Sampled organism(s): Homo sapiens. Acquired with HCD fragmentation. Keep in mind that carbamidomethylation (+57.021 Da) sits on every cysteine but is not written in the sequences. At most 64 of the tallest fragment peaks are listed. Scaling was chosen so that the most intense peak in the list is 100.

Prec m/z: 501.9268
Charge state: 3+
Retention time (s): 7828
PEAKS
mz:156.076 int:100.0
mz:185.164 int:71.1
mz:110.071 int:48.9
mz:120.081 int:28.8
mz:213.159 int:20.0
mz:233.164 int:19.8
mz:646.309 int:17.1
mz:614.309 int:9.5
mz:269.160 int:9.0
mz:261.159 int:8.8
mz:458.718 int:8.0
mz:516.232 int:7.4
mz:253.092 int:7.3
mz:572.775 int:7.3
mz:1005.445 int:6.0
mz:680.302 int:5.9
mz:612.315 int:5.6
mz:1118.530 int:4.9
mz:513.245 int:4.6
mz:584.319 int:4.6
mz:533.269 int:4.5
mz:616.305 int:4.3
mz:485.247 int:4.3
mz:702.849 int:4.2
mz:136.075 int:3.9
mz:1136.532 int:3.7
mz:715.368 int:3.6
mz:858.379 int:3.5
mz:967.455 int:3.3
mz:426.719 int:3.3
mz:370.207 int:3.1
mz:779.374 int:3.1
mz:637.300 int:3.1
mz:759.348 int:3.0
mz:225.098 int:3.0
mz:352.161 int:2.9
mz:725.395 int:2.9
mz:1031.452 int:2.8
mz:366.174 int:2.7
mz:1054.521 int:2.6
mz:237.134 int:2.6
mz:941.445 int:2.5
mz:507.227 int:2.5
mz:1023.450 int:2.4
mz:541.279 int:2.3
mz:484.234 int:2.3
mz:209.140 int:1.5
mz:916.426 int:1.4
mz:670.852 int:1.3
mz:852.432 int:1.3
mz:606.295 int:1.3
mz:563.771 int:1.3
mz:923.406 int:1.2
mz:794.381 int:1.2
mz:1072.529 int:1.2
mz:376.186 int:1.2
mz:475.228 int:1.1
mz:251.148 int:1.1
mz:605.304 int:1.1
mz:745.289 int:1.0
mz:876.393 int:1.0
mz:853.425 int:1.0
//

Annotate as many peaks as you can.
imm. H at 110.07, imm. F at 120.08, imm. Y at 136.08, y1 at 156.08, a2 at 185.16, internal-HV-CO at 209.14, b2 at 213.16, internal-DH-CO at 225.10, internal-LF-CO at 233.16, internal-HV at 237.13, y2-H2O at 251.15, internal-DH at 253.09, internal-LF at 261.16, y2 at 269.16, internal-DHV at 352.16, internal-LDH at 366.17, y3 at 370.21, internal-FLD at 376.19, y7-CH4SO++ at 426.72, y7++ at 458.72, y8-CH4SO++ at 484.23, y8-H2O++ at 507.23, internal-FLDH at 513.25, y8++ at 516.23, y4 at 533.27, y9-H2O++ at 563.77, y9++ at 572.78, y10-CH4SO++ at 614.31, y5-CH4SO at 616.31, y10-H2O++ at 637.30, y10++ at 646.31, y11-CH4SO++ at 670.85, y5 at 680.30, y11++ at 702.85, b6 at 725.40, y6 at 779.37, y7-CH4SO at 852.43, y7 at 916.43, y8-CH4SO at 967.46, y8 at 1031.45

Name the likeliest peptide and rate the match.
{"VLFLDHVM(+15.99)YTIH": 0.99}